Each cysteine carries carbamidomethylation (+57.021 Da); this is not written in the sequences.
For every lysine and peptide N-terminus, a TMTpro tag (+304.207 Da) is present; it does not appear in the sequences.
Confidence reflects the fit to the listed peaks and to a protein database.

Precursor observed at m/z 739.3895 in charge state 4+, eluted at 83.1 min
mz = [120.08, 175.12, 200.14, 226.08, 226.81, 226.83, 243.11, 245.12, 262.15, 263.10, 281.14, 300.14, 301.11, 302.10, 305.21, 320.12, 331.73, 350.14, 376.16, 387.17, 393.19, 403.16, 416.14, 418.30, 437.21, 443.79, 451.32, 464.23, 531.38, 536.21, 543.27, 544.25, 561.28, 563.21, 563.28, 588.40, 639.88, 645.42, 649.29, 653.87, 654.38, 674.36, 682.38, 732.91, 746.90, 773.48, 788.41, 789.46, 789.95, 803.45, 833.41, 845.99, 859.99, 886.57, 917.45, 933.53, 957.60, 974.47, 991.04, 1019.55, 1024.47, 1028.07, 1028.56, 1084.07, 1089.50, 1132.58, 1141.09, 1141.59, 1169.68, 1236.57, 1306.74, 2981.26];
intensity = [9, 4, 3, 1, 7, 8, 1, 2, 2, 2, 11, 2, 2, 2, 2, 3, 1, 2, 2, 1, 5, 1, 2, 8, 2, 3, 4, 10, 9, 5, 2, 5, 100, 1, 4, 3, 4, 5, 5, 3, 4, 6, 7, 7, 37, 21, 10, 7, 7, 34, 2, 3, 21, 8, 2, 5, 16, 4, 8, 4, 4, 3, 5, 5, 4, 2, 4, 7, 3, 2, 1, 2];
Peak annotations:
120.08 F immonium
175.12 y1
243.11 internal GGQ
245.12 y2-NH3
262.15 y2
263.10 internal FD
281.14 y5(2+)
300.14 internal PAM
301.11 internal GEN
302.10 internal DGE
305.21 intact tag
320.12 internal FDG
350.14 internal PDH
376.16 y3-NH3
387.17 internal PAMS
393.19 y3
416.14 internal DGEN
418.30 b1
437.21 internal HGEI
464.23 y4
531.38 b2
536.21 internal PDHGE
543.27 y5-H2O
544.25 y5-NH3
561.28 y5
588.40 b3
645.42 b4
649.29 internal PDHGEI
653.87 b10(2+)
654.38 b10(2+) iso1
674.36 y6
682.38 b11(2+)
746.90 b12(2+)
773.48 b5
788.41 y7
803.45 b13(2+)
859.99 b14(2+)
886.57 b6
917.45 y8
933.53 b15(2+)
957.60 b7
974.47 y9
991.04 b16(2+)
1019.55 b17(2+)
1084.07 b18(2+)
1089.50 y10
1132.58 b19-NH3(2+)
1141.09 b19(2+)
1141.59 b19(2+) iso1
1169.68 b9
1236.57 y11
1306.74 b10
Top hit: LIGGQIAPDHGEILFDGENIPAMSR
Match probability: 0.99
Other possibilities: none in contention
PTMs: only the fixed ones
Formula: C124[13C]7H209N33[15N]2O40S
Precursor mass error: -0.1 ppm
Intensity explained: 85%
Bond coverage: 23 of 24
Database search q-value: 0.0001
Precursor neutral mass: 2953.529 Da

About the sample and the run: The sample was digested using trypsin. The mass spectrometer was Orbitrap Fusion Lumos.